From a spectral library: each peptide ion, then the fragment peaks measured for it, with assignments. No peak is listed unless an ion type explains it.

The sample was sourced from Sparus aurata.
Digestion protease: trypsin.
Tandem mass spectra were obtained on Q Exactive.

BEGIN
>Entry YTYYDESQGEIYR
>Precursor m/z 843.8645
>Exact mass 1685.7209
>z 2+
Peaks
136.075 | 100 "immonium Y"
175.118 | 32 "y1"
237.121 | 28 "a2"
247.106 | 17 "b2-H2O"
265.117 | 19 "b2"
279.095 | 4 "int(YD)"
300.154 | 4 "int(GEI)"
338.180 | 7 "y2"
410.168 | 16 "b3-H2O"
428.178 | 5 "b3"
442.158 | 7 "int(YYD)"
451.263 | 7 "y3"
637.322 | 14 "y5"
765.384 | 9 "y6"
852.417 | 24 "y7"
963.452 | 5 "y8-H2O"
981.459 | 21 "y8"
1096.484 | 51 "y9"
1259.546 | 38 "y10"
1422.604 | 19 "y11"
1523.648 | 7 "y12"
END
Confidence: 99%